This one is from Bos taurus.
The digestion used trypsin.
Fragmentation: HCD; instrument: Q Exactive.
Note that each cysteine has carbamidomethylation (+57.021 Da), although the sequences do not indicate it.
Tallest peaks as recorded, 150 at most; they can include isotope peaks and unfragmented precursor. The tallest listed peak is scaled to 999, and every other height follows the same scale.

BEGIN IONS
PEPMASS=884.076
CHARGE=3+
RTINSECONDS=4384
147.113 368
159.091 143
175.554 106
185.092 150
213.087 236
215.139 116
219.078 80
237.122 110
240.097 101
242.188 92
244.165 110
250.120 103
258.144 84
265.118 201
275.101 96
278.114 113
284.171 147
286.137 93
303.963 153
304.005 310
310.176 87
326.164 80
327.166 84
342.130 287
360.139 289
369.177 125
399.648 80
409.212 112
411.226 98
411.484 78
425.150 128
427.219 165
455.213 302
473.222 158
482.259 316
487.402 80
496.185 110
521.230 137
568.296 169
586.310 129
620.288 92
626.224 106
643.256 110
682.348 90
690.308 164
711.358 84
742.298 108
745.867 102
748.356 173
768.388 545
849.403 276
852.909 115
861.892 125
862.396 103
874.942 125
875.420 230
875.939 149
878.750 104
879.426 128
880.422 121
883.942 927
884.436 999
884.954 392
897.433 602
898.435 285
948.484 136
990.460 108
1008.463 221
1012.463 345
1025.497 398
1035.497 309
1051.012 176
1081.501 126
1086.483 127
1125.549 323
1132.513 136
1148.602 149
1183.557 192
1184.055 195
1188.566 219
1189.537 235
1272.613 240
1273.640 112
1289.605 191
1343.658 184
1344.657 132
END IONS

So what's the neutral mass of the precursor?
2649.206 Da [(m/z − 1.00728) × 3].

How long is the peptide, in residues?
Length: 23 residues.

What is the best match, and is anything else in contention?
* ETEILSGSWTEQTYQEGTQATYK 0.99

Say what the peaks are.
y1 (147.113), imm W (159.091), b2-H2O (213.087), int. LSG (258.144), y2 (310.176), b3-H2O (342.130), b3 (360.139), y3 (411.226), b4-H2O (455.213), b4 (473.222), y4 (482.259), b5-H2O (568.296), b5 (586.310), y6 (711.358), y7 (768.388), y8-H2O (879.426), y8 (897.433), y8 isotope (898.435), y9-NH3 (1008.463), y9 (1025.497), y10 (1188.566), y11 (1289.605)